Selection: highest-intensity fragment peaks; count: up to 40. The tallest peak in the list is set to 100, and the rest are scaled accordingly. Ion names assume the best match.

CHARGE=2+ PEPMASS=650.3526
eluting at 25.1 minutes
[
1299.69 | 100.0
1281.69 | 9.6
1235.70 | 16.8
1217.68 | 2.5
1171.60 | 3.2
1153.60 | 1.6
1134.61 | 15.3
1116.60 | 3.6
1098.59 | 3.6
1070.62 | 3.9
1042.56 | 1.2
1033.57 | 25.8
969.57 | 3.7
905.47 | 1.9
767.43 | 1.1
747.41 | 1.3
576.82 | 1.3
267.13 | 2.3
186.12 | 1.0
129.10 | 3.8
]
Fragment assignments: y2 +TF (267.13); y7 (767.43); y9 +M(ox)K (1042.56); y10 +E (1171.60); b6 (747.41); b8 +TG (905.47); b9 +K (1033.57); b10 +T (1134.61); y10-H2O (1153.60); b9-CH4SO (969.57); b10-CH4SO (1070.62); b10-H2O (1116.60); precursor (1299.69)
Top candidate: KEM(ox)KTITGKTF (high, 99%)
Modifications: oxidation on M3
Formula: C57H98N14O18S
Calculated mass: 1298.6904 Da
Precursor mass error: +0.2 ppm
Backbone bonds with an ion: 7 of 10
Source protein: Actin-related protein 2/3 complex subunit 2 (ARPC2, O15144)
Residues: 287-297
Organism: Homo sapiens

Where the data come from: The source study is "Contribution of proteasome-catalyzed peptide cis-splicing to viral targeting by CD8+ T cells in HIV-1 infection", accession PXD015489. Sample species: Homo sapiens. Cells lysed, HLA-I complexes immunoprecipitated with W6/32, peptides acid-eluted, RP-HPLC fractionated (odd/even pools without beta2-microglobulin), label-free LC-MS/MS on Orbitrap Fusion Lumos with de novo sequencing. The peptides under study were measured in the absence of a protease digestion step. Acquisition was done on Orbitrap Fusion Lumos.